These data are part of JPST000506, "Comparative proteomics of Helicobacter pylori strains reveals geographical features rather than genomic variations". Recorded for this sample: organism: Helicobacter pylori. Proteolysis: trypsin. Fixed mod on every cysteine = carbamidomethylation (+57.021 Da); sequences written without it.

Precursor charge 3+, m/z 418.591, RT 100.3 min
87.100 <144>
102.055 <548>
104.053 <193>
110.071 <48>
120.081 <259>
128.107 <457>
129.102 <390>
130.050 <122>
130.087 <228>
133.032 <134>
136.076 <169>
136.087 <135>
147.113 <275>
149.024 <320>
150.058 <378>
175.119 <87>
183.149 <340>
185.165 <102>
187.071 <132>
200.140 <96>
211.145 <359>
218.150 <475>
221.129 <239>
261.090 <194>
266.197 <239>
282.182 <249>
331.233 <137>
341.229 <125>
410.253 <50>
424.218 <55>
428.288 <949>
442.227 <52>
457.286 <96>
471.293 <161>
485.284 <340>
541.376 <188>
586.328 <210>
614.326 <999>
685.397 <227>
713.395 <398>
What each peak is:
- imm(E), 102.055
- y1-H2O, 129.102
- y1-NH3, 130.087
- y1, 147.113
- int(LP-CO), 183.149
- int(GE), 187.071
- y2-H2O, 200.140
- int(LP), 211.145
- y2, 218.150
- int(PLA), 282.182
- y3, 331.233
- b3, 341.229
- b4-H2O, 410.253
- y4, 428.288
- a5, 457.286
- b5, 485.284
- y5, 541.376
- a6, 586.328
- b6, 614.326
- a7, 685.397
- b7, 713.395
Plausible peptides: {"RLASGEVLPLAK": "confident, 99%"}
Modified residues: none; Calculated mass: 1252.7503 Da; Bond coverage: 8 of 11; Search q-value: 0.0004; Protein match: Phosphogluconate dehydratase (edd, A0AAX0RI19); Position in protein: 264-275; Organism: Helicobacter pylori